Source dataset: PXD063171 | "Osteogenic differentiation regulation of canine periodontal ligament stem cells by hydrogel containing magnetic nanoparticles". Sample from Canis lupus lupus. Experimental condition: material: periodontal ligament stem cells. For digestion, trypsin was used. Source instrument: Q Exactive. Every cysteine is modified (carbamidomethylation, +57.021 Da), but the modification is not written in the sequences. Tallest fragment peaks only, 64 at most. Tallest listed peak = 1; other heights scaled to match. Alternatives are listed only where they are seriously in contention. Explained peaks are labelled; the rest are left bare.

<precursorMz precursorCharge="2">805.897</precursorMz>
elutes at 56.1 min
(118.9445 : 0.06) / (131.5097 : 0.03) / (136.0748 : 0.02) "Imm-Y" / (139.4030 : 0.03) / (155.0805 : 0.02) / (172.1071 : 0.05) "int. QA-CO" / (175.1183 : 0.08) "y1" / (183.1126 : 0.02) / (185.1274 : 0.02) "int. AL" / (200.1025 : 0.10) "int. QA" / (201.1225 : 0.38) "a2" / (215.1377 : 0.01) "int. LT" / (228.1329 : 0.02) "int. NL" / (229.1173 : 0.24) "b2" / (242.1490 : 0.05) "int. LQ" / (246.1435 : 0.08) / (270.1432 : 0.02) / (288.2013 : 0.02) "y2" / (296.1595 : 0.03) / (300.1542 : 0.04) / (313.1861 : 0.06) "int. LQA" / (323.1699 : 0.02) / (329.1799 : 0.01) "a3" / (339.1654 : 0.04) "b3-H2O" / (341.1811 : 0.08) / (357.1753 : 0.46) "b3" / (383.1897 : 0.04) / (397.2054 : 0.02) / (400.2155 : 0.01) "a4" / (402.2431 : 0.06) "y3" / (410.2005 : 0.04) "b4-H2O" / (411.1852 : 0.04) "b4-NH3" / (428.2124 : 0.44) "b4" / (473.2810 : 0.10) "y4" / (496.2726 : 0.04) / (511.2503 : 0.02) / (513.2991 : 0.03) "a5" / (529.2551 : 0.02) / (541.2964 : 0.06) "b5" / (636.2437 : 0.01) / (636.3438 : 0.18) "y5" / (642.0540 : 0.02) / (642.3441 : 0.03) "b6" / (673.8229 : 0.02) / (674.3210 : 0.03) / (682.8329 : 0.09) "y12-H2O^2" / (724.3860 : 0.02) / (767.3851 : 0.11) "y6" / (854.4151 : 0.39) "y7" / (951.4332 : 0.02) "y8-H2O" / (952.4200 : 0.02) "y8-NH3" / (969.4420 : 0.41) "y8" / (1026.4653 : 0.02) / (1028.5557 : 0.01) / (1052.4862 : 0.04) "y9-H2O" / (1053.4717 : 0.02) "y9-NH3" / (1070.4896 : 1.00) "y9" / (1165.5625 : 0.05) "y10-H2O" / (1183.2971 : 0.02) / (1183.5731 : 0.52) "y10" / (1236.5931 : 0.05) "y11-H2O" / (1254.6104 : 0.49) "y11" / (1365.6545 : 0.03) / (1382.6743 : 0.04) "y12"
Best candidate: DLQALTDSMYANLR
Probability correct: 99%
Modifications: none
Calculated mass: 1609.7770 Da
Share of listed intensity explained: 89%
Cleavages seen: 12 of 13
From protein: Prostacyclin synthase (PTGIS, A0A8I3PJM8)
Measured neutral mass: 1609.779 Da